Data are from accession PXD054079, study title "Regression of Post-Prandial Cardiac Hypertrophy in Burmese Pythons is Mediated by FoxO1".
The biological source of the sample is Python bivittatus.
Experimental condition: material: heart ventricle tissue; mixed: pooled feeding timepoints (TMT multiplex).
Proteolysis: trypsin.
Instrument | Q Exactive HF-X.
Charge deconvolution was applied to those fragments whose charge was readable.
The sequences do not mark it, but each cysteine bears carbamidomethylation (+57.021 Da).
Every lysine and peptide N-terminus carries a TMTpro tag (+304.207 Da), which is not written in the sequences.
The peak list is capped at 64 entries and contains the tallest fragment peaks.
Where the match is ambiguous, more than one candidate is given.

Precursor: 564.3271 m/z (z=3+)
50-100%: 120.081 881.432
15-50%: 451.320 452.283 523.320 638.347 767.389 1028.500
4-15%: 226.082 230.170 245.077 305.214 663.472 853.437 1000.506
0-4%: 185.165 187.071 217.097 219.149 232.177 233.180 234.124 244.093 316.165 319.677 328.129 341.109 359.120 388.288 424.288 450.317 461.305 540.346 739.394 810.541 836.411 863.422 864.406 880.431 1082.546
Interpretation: FADENFVLK
Confidence in the match: very strong, 99%
Alternative assignments: none
Theoretical neutral mass: 1689.9587 Da | Error: +0.5 ppm | Explained intensity: 92% | Backbone bonds with an ion: 7 of 8 | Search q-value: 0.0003 | Protein match: Peptidyl-prolyl cis-trans isomerase (PPIA, A0A9F2QTF1) | Species: Python bivittatus
Annotation: 120.081 F immonium; 881.432 b5; 451.320 y1; 638.347 b3; 767.389 b4; 1028.500 b6; 523.320 b2; 452.283 b1; 663.472 y3; 853.437 a5; 1000.506 a6; 305.214 intact tag; 226.082 internal-EN-H2O; 245.077 internal-DE; 739.394 a4; 424.288 a1; 244.093 internal-EN; 341.109 internal-DEN-H2O; 187.071 internal-AD; 810.541 y4; 863.422 b5-H2O; 864.406 b5-NH3; 359.120 internal-DEN